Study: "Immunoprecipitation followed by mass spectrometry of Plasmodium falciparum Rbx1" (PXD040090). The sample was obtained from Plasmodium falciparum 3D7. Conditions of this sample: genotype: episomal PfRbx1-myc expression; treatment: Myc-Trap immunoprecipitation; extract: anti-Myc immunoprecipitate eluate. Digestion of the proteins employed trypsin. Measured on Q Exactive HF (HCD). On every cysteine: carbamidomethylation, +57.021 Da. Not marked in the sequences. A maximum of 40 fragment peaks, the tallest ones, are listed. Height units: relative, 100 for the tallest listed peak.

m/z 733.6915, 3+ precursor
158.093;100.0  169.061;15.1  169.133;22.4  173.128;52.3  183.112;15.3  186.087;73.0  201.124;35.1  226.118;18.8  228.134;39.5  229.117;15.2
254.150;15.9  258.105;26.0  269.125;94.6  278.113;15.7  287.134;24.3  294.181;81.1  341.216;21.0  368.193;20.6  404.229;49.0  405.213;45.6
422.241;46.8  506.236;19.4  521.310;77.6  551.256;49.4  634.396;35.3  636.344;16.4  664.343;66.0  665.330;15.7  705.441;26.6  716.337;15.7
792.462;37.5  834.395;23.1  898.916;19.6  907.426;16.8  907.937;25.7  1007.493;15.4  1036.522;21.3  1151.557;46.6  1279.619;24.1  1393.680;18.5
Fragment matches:
m/z 294.181: y2
m/z 422.241: y3
m/z 521.310: y4
m/z 634.396: y5
m/z 792.462: y7
m/z 1036.522: y9
m/z 1151.557: y10
m/z 1393.680: y12
m/z 907.426: y15++
m/z 1007.493: y17++
m/z 186.087: b2
m/z 287.134: b3
m/z 404.229: y3-H2O
m/z 405.213: y3-NH3
m/z 834.395: y14-NH3++
m/z 898.916: y15-NH3++
m/z 169.061: b2-NH3
m/z 269.125: b3-H2O
m/z 368.193: b4-H2O
m/z 158.093: a2
m/z 173.128: internal TV-CO
m/z 183.112: internal TV-H2O
m/z 201.124: internal TV
m/z 228.134: internal VQ
m/z 229.117: internal VE
m/z 278.113: internal YN
m/z 341.216: internal IVQ
Peptide: NATVEQYNKDDESAIVQFK, probability 99%
PTMs: none
Intensity explained: 76%
Backbone bonds with an ion: 11 of 18
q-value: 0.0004
Protein match: Uncharacterized protein (PF3D7_1002900, Q8IK07)
Residues: 32-50
Organism: Plasmodium falciparum